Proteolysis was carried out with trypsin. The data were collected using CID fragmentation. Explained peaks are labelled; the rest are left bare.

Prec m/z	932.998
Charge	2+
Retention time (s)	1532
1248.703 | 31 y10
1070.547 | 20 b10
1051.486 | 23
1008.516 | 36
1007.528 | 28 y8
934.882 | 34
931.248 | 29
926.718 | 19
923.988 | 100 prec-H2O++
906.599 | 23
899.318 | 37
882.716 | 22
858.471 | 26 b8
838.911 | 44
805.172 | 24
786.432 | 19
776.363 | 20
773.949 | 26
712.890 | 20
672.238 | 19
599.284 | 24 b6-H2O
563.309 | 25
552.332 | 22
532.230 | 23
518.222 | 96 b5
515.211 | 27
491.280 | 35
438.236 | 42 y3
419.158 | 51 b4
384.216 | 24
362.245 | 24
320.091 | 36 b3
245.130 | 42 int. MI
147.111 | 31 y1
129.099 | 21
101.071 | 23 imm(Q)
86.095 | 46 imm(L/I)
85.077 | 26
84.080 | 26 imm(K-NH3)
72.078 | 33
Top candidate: TCDVVVKLPDMILYQK
Conf.: firm, 99%
Elemental formula: C84H141N19O24S2 | Monoisotopic mass: 1863.9838 Da | Bond coverage: 8 of 15 | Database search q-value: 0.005 | Neutral mass: 1863.981 Da | Residues whose order the peaks leave open: T1-D3, K7-L8, P9-D10, M11-L13, Y14-Q15